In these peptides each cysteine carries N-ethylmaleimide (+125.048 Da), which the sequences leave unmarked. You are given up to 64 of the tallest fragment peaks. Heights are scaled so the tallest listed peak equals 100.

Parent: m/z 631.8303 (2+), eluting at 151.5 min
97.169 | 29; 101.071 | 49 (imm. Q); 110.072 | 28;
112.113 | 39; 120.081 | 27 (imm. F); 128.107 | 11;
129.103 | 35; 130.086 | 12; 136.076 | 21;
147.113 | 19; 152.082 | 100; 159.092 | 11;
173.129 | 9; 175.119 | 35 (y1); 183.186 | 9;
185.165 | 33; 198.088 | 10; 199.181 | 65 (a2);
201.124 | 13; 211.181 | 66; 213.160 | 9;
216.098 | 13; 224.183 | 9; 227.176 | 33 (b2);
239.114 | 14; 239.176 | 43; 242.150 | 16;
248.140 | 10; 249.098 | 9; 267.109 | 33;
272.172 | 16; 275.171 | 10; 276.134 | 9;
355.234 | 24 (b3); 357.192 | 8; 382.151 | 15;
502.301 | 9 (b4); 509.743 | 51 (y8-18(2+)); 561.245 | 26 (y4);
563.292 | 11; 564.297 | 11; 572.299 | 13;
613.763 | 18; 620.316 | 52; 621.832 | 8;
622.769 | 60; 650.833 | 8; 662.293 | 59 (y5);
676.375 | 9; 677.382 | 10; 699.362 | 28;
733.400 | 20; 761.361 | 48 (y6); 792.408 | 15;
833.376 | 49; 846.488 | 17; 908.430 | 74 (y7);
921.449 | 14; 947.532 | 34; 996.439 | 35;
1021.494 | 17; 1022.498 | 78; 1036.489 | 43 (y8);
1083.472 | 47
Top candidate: LLQFVTGTCR (0.99)
Mods: only the fixed ones
Monoisotopic mass: 1261.6489 Da
Precursor mass error: -2.3 ppm
Cleavages seen: 6 of 9
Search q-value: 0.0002
Protein's organism: Drosophila melanogaster
Order taken from the database: G7-C9

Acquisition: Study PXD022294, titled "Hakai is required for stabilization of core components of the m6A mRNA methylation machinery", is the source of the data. Material from Drosophila melanogaster was analysed. The protein sample was treated with trypsin for digestion. These are HCD spectra acquired on Q Exactive Plus.